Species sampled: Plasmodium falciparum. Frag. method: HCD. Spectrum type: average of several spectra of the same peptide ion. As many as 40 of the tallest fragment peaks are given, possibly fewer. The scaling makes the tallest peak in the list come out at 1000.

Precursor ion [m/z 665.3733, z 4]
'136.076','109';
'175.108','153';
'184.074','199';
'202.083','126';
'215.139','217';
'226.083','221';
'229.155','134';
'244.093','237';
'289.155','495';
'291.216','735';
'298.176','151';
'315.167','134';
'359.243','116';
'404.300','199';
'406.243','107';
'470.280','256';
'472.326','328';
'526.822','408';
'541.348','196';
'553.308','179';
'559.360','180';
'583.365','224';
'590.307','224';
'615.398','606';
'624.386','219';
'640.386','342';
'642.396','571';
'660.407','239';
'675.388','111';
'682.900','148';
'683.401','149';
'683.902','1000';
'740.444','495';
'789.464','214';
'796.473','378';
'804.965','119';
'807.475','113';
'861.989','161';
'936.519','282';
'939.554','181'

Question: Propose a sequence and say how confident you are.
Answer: [+144.1021]-LTLSTFENELSNLINK[+144.1021]FDK[+144.1021] (prob. 99%)

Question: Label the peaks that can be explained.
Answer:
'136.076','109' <unassigned>;
'175.108','153' <unassigned>;
'184.074','199' <int(SN-H2O)>;
'202.083','126' <int(SN)>;
'215.139','217' <int(TL)>;
'226.083','221' <int(EN-H2O)>;
'229.155','134' <unassigned>;
'244.093','237' <int(EN)>;
'289.155','495' <unassigned>;
'291.216','735' <y1+>;
'298.176','151' <unassigned>;
'315.167','134' <int(LSN)>;
'359.243','116' <b2+>;
'404.300','199' <unassigned>;
'406.243','107' <y2+>;
'470.280','256' <y5++>;
'472.326','328' <b3+>;
'526.822','408' <y6++>;
'541.348','196' <b4-H2O+>;
'553.308','179' <y3+>;
'559.360','180' <b4+>;
'583.365','224' <y7++>;
'590.307','224' <unassigned>;
'615.398','606' <unassigned>;
'624.386','219' <unassigned>;
'640.386','342' <y8++>;
'642.396','571' <b5-H2O+>;
'660.407','239' <b5+>;
'675.388','111' <y9-NH3++>;
'682.900','148' <unassigned>;
'683.401','149' <unassigned>;
'683.902','1000' <y9++>;
'740.444','495' <y10++>;
'789.464','214' <b6-H2O+>;
'796.473','378' <unassigned>;
'804.965','119' <y11++>;
'807.475','113' <b6+>;
'861.989','161' <y12++>;
'936.519','282' <b7+>;
'939.554','181' <y5+>

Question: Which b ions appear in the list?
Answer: b2, b3, b4, b5, b6 and b7.